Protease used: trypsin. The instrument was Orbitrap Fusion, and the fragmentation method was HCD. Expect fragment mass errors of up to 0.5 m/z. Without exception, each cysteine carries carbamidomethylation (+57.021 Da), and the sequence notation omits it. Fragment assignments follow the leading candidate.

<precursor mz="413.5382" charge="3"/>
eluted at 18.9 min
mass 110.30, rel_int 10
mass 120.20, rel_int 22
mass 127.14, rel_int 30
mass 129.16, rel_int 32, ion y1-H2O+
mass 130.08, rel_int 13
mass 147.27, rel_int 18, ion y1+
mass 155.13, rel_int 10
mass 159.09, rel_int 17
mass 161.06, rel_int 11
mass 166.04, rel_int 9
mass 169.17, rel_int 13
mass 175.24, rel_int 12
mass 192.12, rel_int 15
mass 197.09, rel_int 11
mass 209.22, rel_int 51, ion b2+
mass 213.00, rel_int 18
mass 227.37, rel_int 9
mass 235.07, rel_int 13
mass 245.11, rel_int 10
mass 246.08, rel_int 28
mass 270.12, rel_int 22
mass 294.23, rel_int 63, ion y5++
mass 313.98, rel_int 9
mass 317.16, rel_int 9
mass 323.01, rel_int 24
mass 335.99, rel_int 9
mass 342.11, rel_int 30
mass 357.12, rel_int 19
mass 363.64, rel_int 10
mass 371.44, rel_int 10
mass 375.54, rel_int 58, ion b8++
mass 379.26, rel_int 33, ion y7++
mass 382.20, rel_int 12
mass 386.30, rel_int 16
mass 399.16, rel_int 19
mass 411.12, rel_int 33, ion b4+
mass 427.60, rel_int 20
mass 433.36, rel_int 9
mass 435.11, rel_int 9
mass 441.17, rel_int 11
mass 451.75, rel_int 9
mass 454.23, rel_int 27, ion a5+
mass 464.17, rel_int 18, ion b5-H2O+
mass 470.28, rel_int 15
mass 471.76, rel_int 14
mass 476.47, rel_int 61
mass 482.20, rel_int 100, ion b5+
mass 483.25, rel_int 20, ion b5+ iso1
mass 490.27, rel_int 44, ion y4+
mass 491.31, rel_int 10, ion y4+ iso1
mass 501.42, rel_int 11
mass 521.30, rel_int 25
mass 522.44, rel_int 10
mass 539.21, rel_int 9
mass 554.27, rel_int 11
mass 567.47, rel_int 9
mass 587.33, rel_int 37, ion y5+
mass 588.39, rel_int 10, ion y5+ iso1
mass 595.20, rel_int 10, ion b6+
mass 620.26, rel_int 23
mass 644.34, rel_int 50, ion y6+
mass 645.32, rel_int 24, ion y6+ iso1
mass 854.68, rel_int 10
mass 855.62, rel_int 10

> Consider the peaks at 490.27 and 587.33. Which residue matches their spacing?
The match is proline (P): gap 97.06, residue mass 97.05.

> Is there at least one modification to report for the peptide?
No reportable modification.

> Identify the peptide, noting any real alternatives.
1. AHSDALGPDEVK (confident, 99%)